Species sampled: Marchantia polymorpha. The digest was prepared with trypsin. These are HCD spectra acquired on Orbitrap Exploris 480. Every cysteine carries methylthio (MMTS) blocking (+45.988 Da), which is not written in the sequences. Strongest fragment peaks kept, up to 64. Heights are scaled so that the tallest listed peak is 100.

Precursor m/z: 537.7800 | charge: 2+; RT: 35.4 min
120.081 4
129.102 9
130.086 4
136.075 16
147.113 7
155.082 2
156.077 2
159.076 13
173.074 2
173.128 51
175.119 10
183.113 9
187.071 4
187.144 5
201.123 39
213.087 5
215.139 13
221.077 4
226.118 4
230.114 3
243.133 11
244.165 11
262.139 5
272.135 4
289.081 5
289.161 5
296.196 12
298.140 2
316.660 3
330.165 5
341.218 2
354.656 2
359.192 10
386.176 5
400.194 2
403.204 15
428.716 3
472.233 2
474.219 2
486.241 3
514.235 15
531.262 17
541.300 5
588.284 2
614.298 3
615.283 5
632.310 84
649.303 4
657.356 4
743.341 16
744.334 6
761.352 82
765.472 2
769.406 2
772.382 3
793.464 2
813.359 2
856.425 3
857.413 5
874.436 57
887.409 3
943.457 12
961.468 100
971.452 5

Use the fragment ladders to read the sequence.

The precursor at m/z 537.7800 with charge 2+ has a neutral mass of 1073.545 Da.

y ladder (C-terminus first), start = water + proton (19.018):
y1 175.119: +156.101 = R
y2 289.161: +114.042 = N
y3 403.204: +114.043 = N
y4 531.262: +128.058 = Q
y5 632.310: +101.048 = T
y6 761.352: +129.042 = E
y7 874.436: +113.084 = L/I
y8 961.468: +87.032 = S
Step from the last y ion to MH+: 113.08 = L/I

Spectrum assigned to ISLETQNNR (calc. 1073.547 Da). These steps cannot tell L from I.

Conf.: 0.99
Annotated peaks: 961.468 y8 | 632.310 y5 | 761.352 y6 | 874.436 y7 | 173.128 a2 | 201.123 b2 | 531.262 y4 | 743.341 y6-H2O | 514.235 y4-NH3 | 403.204 y3 | 215.139 internal LE-CO | 296.196 b3-H2O | 943.457 y8-H2O | 243.133 internal LE | 175.119 y1 | 183.113 b2-H2O | 386.176 y3-NH3 | 857.413 y7-NH3 | 330.165 internal SLE | 289.161 y2 | 615.283 y5-NH3 | 272.135 y2-NH3 | 428.716 y7-H2O^2+ | 230.114 internal TQ | 856.425 y7-H2O | 614.298 y5-H2O | 316.660 y5^2+ | 472.233 y8-H2O^2+